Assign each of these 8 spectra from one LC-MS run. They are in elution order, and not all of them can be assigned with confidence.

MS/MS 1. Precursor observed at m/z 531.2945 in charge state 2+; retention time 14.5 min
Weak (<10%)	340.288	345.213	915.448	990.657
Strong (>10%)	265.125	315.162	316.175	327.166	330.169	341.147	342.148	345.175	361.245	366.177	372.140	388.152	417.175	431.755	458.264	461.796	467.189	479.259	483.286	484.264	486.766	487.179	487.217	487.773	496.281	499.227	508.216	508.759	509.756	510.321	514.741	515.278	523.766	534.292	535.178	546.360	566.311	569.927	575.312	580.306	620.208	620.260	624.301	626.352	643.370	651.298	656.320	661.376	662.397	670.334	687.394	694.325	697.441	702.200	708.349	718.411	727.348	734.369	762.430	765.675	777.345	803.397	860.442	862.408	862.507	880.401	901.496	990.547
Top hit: AEVTDKGTLK (0.90)
Precursor mass error: -1.9 ppm | Matched intensity: 15% | Protein: Carboxymuconolactone decarboxylase family protein (CCNA_03192, A0A0H3CCL5) | Measured neutral mass: 1060.574 Da
Peak assignments:
361.245 y3
486.766 y9-18^2
546.360 y5
643.370 y6-18
661.376 y6
762.430 y7
990.547 y9

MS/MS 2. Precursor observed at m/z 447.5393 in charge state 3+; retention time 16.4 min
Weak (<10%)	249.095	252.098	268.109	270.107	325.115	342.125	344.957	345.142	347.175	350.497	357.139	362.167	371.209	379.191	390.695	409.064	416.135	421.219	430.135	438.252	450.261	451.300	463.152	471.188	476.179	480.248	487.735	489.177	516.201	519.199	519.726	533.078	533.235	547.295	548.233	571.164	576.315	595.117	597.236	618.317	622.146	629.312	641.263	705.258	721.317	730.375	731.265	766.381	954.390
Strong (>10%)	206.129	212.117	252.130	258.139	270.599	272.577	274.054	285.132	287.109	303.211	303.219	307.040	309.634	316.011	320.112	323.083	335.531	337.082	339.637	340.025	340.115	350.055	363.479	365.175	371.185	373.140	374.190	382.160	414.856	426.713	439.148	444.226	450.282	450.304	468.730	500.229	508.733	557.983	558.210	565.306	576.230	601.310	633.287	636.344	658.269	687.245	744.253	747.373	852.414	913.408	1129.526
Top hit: FHGM(ox)SEADFKR (0.99)
Precursor mass error: -1.4 ppm | Matched intensity: 37% | Protein: Ubiquinol oxidase subunit 2 (qoxA, A0A0H3C994) | Measured neutral mass: 1339.596 Da
Peak assignments:
285.132 b2
303.211 y2
374.190 y6-18^2
426.713 y7^2
450.282 y3
500.229 y8^2
519.726 y9-18^2
547.295 y4-18
558.210 b5-18
565.306 y4
576.230 b5
636.344 y5
641.263 b6-64
687.245 b6-18
705.258 b6
747.373 y6-18
852.414 y7
1129.526 y10-64

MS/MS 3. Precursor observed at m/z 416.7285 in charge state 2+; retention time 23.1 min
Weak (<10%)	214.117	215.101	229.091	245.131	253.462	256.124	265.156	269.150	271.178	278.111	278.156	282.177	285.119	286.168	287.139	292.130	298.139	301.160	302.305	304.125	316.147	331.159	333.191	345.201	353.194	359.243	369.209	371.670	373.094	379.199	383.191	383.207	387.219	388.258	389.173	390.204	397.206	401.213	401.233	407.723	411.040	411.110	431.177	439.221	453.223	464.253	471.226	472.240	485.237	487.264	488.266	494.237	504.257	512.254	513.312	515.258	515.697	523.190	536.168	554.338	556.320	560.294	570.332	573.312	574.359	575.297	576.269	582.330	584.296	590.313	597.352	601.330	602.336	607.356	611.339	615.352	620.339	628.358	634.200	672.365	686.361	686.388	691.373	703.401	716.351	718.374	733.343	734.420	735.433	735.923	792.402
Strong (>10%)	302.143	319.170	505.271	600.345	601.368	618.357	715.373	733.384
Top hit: VDLSVSGR (0.99)
Precursor mass error: -3.1 ppm | Matched intensity: 64% | Protein: TonB-dependent outer membrane receptor (CCNA_01155, A0A0H3C8S1) | Measured neutral mass: 831.442 Da
Peak assignments:
215.101 b2
301.160 y3-18
302.143 y3-17
319.170 y3
331.159 internal-SVSG
397.206 b4-18
401.213 y4-17
407.723 p-18^2
487.264 y5-18
505.271 y5
600.345 y6-18
601.330 b6
618.357 y6
715.373 y7-18
716.351 y7-17
733.384 y7

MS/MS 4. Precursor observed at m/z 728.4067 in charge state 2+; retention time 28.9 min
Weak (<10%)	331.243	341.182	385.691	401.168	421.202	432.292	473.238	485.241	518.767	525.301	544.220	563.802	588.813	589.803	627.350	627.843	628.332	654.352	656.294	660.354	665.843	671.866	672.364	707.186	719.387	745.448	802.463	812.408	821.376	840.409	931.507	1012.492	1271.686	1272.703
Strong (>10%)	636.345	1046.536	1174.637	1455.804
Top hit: LAPKDEGELATALK (0.99)
Precursor mass error: +0.5 ppm | Matched intensity: 87% | Protein: FAD-linked oxidoreductase (CCNA_01277, A0A0H3C651) | Measured neutral mass: 1454.799 Da
Peak assignments:
341.182 internal-PKD
525.301 b5
589.803 b12-18^2
627.350 y12-18^2
627.843 y12-17^2
636.345 y12^2
654.352 b6
671.866 y13^2
672.364 y13^2 M+1
745.448 y7
802.463 y8
840.409 b8
931.507 y9
1046.536 y10
1174.637 y11
1271.686 y12
1455.804 p

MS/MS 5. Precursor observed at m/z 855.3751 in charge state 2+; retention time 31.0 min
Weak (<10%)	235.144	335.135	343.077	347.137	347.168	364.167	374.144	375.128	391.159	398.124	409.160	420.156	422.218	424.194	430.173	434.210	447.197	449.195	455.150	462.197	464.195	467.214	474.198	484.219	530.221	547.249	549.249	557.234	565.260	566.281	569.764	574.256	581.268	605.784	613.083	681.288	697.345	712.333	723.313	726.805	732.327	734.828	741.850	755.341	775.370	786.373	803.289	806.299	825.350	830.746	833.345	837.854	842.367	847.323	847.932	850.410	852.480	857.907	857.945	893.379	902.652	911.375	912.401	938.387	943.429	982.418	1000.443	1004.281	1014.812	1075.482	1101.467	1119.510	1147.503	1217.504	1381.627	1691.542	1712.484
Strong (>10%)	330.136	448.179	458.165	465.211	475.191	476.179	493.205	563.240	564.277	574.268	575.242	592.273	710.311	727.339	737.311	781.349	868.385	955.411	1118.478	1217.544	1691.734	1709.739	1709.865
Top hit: TGNGYVYSSAFTDDGR (0.99)
Precursor mass error: +1.6 ppm | Matched intensity: 66% | Protein: Pyridine nucleotide-disulfide oxidoreductase (CCNA_01598, A0A0H3C8H6) | Measured neutral mass: 1708.736 Da
Peak assignments:
330.136 b4
335.135 internal-NGY
347.168 y3
462.197 y4
465.211 a5
475.191 b5-18
476.179 b5-17
493.205 b5
563.240 y5
564.277 a6
574.256 b6-18
575.242 b6-17
592.273 b6
710.311 y6
727.339 a7
755.341 b7
781.349 y7
825.350 b8-17
842.367 b8
868.385 y8
938.387 y9-17
955.411 y9
982.418 b10-18
1000.443 b10
1118.478 y10
1119.510 a11
1147.503 b11
1217.544 y11
1709.739 p

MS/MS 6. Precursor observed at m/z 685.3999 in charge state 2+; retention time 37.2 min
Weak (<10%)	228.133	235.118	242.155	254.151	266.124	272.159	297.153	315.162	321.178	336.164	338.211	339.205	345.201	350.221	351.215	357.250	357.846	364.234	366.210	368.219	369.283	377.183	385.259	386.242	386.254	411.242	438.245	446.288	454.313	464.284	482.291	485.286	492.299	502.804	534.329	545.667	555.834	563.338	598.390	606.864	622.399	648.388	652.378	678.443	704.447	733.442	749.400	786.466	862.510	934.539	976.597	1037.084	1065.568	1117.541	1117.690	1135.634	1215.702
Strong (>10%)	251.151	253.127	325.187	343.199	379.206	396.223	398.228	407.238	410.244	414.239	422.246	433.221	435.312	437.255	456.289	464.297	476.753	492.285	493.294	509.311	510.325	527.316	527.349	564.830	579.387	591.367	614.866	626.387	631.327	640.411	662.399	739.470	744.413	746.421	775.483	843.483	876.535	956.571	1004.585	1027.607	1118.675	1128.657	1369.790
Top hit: AAVTALVLHGALPH (0.99)
Precursor mass error: -1.8 ppm | Matched intensity: 59% | Protein: TetR-family transcriptional regulator (CCNA_02884, A0A0H3CAY2) | Measured neutral mass: 1368.785 Da
Peak assignments:
235.118 y2-18
251.151 internal-LH
253.127 y2
254.151 internal-AVT-18
266.124 internal-HGA
272.159 internal-AVT
325.187 b4-18
339.205 internal-GALP
343.199 b4
350.221 internal-VLH
366.210 y3
379.206 internal-LHGA
386.242 a5
396.223 b5-18
407.238 internal-VLHG
414.239 b5
422.246 y8^2
437.255 y4
502.804 b11^2
509.311 b6-18
527.316 b6
555.834 y11-18^2
564.830 y11^2
598.390 a7
626.387 b7
631.327 y6
739.470 b8
744.413 y7
843.483 y8
876.535 b9
956.571 y9
976.597 a11
1004.585 b11
1027.607 y10
1117.690 b12
1128.657 y11
1369.790 p

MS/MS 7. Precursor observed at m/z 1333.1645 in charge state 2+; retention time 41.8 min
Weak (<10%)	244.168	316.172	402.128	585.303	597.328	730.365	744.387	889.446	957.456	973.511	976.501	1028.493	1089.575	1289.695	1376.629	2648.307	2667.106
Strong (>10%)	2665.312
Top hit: LAETTVDGTSGGGMVTVTLMGNGELVR (0.60)
Measured neutral mass: 2664.314 Da
Peak assignments:
597.328 b6-18
730.365 b7
744.387 y7
889.446 y18^2
957.456 b10-18
1089.575 y10
1289.695 y12
1376.629 b15
2665.312 p

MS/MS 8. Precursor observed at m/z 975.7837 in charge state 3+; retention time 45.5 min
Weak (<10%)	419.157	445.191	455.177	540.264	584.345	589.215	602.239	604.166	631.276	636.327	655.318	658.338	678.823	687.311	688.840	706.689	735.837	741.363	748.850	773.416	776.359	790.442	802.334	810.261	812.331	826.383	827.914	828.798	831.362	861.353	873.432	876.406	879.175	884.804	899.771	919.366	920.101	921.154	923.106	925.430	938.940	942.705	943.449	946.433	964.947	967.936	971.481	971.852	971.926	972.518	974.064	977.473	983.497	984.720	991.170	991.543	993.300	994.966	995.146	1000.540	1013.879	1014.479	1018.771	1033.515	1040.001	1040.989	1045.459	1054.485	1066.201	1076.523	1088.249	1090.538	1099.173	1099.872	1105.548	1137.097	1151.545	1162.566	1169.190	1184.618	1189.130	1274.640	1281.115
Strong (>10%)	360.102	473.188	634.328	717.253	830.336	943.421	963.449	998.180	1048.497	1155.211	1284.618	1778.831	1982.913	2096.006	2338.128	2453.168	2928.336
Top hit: DDEIDEILGFNLGADDYMHKPFSQR (0.90)
Precursor mass error: +0.2 ppm | Matched intensity: 53% | Protein: Two-component response regulator chvI (chvI, A0A0H3C437) | Measured neutral mass: 2924.329 Da
Peak assignments:
360.102 b3
445.191 a4
455.177 b4-18
473.188 b4
634.328 y5
717.253 b6
776.359 y13^2
812.331 b7-18
830.336 b7
925.430 b8-18
943.421 b8
963.449 y16^2
1040.001 y18-17^2
1048.497 y18^2
1274.640 y22-18^2
1778.831 y15
1982.913 y17
2096.006 y18
2338.128 y20
2453.168 y21

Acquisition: The sample was obtained from Caulobacter vibrioides NA1000. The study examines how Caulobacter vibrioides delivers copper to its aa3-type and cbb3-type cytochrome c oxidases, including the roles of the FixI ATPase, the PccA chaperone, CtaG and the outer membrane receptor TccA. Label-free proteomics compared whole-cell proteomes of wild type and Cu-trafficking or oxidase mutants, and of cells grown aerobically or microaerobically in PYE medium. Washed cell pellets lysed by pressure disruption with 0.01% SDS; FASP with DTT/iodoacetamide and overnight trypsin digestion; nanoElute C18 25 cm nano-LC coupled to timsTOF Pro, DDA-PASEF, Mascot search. The sample: strain: NA1000; material: whole cells. Cleavage enzyme: trypsin. Analysis was carried out on timsTOF Pro.